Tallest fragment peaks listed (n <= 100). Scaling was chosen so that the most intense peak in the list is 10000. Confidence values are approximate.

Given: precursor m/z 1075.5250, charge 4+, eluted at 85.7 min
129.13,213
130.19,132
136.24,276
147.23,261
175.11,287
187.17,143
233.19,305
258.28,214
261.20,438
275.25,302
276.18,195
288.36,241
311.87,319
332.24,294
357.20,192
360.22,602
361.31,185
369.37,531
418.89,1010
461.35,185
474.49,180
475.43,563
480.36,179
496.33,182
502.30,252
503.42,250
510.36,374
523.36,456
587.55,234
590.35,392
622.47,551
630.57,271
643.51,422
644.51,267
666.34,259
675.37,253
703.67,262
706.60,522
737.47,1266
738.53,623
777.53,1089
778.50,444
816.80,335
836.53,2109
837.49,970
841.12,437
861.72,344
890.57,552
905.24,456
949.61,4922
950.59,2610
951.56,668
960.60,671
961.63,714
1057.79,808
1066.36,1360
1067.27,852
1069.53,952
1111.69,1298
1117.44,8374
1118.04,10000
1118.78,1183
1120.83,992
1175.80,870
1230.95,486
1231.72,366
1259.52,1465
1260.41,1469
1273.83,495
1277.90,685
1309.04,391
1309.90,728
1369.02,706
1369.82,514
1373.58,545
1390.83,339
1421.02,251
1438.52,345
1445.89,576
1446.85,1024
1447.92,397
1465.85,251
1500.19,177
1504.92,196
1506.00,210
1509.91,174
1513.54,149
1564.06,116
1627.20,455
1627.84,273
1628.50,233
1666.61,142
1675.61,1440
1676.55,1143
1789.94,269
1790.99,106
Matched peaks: 147.23 = y1 | 275.25 = y2 | 332.24 = y5^2 | 777.53 = y7 | 890.57 = y8 | 841.12 = y15^2 | 905.24 = y16^2 | 1120.83 = y20^2 | 1421.02 = y26^2 | 1627.20 = y30^2 | 1675.61 = y31^2 | 1117.44 = y31^3 | 1259.52 = y35^3 | 523.36 = b5 | 622.47 = b6 | 311.87 = b6^2 | 737.47 = b7 | 369.37 = b7^2 | 836.53 = b8 | 418.89 = b8^2 | 949.61 = b9 | 475.43 = b9^2 | 1309.90 = b25^2 | 1789.94 = b34^2 | 258.28 = y2-NH3 | 1260.41 = b36-H2O^3 or b36-NH3^3 | 136.24 = imm Y | 738.53 = b7 M+1 | 778.50 = y7 M+1 | 837.49 = b8 M+1 | 950.59 = b9 M+1
Possible sequences:
  HSNALVDVLPPEADSSISLLSQSEKPDVSYNDIGGC(cam)DIQK picked at isotope +1 (prob. 0.65)
  HSNALVDVLPPEADSSISLLSQ(deam)SEKPDVSYNDIGGC(cam)DIQK (prob. 0.10)
  HSNALVDVLPPEADSSISLLSQSEKPDVSYN(deam)DIGGC(cam)DIQK (prob. 0.05)
  none of these (prob. 0.20)
Precursor neutral mass: 4298.071 Da (M+1 peak)

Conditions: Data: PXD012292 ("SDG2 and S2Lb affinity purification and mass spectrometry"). The biological source of the sample is Arabidopsis thaliana. Sample details: material: seedlings; time: 10 days old. The sample was digested using trypsin. Source instrument: Orbitrap Fusion. Expect fragment mass errors of up to 0.5 m/z.